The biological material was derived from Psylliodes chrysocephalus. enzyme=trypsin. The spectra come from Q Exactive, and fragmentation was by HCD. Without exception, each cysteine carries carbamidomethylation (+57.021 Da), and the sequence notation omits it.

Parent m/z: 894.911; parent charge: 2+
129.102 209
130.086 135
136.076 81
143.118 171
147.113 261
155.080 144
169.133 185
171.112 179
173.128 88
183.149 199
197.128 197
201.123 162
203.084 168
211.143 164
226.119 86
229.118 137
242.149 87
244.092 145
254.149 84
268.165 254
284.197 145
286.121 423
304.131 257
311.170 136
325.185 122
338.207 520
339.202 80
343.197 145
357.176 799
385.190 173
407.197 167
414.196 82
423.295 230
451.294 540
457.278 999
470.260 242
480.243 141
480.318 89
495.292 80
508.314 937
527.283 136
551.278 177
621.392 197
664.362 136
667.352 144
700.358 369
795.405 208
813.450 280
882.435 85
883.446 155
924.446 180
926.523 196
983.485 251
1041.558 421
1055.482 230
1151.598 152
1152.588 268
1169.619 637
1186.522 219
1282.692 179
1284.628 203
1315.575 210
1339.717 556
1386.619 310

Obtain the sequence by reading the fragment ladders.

The precursor is at m/z 894.911, its charge is 2+, and its neutral mass is 1787.807 Da.

y ladder (C-terminus first), start = water + proton (19.018):
y1 147.113: +128.095 = K
y(n) 480.243: +333.130 = a gap (could be F + W, or M(+15.99) + W, in either order)
y(n) 551.278: +71.035 = A
y(n) 664.362: +113.084 = L/I
y(n) 795.405: +131.043 = M
y(n) 924.446: +129.041 = E
y(n) 1055.482: +131.036 = M
y(n) 1186.522: +131.040 = M
y(n) 1315.575: +129.053 = E
y(n) 1386.619: +71.044 = A
From the last y ion up to MH+: 402.20 = residues left unassigned

Stepping through the b ions from the N-terminus, beginning from a proton (1.007):
b2 203.084: +202.077 = a gap (could be A + M, or D + S, or T + T, in either order)
b3 304.131: +101.047 = T

Given the precursor mass, the b ion at 304.131 and the y ion at 1386.619 break bonds that are 99.07 apart: V

These steps get as far as <gap 202.077>TVAEMMEMLA<gap 333.130>K, leaving the gaps open. L = Leu or Ile.

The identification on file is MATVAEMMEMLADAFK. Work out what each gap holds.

MA weighs 202.078, for the gap of 202.077.
DAF weighs 333.132, for the gap of 333.130.
Peptide mass: 1787.797 Da (calculated).

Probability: 90%
Peaks accounted for: y1+ 147.113 | y4+ 480.243 | y5+ 551.278 | y6+ 664.362 | y7+ 795.405 | y8+ 924.446 | y9+ 1055.482 | y10+ 1186.522 | y11+ 1315.575 | y12+ 1386.619 | b2+ 203.084 | b3+ 304.131 | y1-H2O+ 129.102 | y1-NH3+ 130.086 | b3-H2O+ 286.121 | b4-H2O+ 385.190 | int ATVA 343.197